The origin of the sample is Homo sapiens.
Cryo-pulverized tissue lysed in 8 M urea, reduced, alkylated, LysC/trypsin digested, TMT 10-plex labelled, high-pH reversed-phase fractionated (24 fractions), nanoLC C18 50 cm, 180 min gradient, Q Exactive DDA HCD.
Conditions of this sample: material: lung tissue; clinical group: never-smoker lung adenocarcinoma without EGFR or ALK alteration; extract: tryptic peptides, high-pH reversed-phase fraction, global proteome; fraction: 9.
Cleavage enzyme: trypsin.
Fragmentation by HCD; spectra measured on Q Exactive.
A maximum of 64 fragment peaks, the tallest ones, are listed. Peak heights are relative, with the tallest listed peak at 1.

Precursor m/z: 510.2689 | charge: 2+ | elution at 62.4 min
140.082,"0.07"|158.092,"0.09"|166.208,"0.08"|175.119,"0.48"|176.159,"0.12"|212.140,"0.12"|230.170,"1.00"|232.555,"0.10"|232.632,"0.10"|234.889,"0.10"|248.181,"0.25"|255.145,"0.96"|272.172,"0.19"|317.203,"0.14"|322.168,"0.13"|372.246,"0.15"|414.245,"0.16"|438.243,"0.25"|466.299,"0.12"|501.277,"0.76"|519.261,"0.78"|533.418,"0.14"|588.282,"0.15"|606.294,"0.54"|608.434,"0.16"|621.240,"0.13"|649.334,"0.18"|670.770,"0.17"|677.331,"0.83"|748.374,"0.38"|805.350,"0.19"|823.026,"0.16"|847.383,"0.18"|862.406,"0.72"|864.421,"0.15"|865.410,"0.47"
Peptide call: (tmt)-SSDSAAPR
Match confidence: high, 99%
Elemental formula: C38[13C]4H71N12[15N]O16
Calculated mass: 1018.5246 Da
Precursor error: -1.4 ppm
Protein: 5-taurinomethyluridine-[tRNA] synthase subunit MTO1, mitochondrial (MTO1, Q9Y2Z2)
Protein's organism: Homo sapiens
Precursor neutral mass: 1018.523 Da
Termini: one end was not made by the enzyme
Annotation: {"y1": 175.119, "y2": 272.172, "y4": 414.245, "y5": 501.277, "b1": 317.203, "b3": 519.261, "b4": 606.294, "b5": 677.331, "b6": 748.374, "y1-NH3": 158.092, "y2-NH3": 255.145, "b4-H2O": 588.282, "a5": 649.334, "whole tag": 230.170}